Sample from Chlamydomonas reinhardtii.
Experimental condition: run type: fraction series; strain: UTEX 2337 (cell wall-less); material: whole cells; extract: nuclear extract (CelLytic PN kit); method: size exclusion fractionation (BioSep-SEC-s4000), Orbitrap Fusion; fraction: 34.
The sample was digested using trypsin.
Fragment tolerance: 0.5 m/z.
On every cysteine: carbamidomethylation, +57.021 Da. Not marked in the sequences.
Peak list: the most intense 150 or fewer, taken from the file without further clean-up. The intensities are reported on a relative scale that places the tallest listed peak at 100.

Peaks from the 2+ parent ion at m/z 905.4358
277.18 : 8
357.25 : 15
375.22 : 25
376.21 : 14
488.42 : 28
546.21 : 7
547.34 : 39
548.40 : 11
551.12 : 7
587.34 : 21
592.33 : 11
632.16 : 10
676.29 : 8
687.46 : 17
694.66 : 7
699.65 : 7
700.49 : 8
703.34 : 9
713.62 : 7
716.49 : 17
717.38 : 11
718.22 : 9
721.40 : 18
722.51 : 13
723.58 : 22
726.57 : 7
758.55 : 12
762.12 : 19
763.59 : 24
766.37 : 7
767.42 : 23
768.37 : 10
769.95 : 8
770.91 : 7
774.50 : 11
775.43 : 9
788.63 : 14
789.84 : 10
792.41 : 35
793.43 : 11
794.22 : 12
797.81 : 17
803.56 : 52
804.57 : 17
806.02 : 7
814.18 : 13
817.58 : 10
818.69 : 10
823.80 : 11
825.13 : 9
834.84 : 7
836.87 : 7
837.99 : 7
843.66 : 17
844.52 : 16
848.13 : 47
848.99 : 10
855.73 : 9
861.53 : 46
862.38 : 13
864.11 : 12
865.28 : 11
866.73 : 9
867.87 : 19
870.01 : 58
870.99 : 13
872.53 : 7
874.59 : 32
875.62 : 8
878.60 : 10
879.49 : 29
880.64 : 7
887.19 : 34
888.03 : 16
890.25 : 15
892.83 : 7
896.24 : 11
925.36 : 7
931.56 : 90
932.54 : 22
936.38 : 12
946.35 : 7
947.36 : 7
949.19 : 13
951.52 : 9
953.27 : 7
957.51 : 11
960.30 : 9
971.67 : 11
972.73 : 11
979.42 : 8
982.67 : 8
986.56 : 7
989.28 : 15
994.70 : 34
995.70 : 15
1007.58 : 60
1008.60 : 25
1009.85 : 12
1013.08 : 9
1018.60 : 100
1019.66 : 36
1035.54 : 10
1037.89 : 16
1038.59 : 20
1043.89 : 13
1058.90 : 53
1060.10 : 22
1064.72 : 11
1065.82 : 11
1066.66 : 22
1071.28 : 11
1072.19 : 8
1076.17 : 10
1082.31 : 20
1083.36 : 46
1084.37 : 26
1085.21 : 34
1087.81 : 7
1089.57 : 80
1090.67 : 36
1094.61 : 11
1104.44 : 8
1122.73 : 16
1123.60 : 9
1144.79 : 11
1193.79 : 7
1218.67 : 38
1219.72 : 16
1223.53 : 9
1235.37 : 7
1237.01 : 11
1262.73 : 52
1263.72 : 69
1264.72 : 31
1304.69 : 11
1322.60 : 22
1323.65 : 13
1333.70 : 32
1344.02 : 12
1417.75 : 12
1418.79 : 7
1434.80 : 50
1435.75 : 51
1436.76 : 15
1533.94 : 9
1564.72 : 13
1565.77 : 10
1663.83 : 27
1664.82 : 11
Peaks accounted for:
375.22  y3
488.42  y4
587.34  y5
716.49  y6
803.56  y7
874.59  y8
931.56  y9
1018.60  y10
1089.57  y11
1218.67  y12
1333.70  y13
1434.80  y14
1533.94  y15
767.42  y15++
277.18  b2
376.21  b3
592.33  b5
721.40  b6
792.41  b7
879.49  b8
936.38  b9
1007.58  b10
1094.61  b11
1223.53  b12
1322.60  b13
1435.75  b14
1564.72  b15
1663.83  b16
357.25  y3-H2O
703.34  b6-H2O
1304.69  b13-H2O
1417.75  b14-H2O or y14-NH3
793.43  b7 iso1
804.57  y7 iso1
875.62  y8 iso1
880.64  b8 iso1
932.54  y9 iso1
1008.60  b10 iso1
1019.66  y10 iso1
1090.67  y11 iso1
1219.72  y12 iso1
1323.65  b13 iso1
1436.76  b14 iso1
1565.77  b15 iso1
1664.82  b16 iso1
Sequence: FEVTDEASGASEVIEVK
Chance of being right: 99%
Formula: C78H124N18O31; Calculated mass: 1808.8680 Da; Intensity explained: 43%; Residues the ladder does not order: F1-E2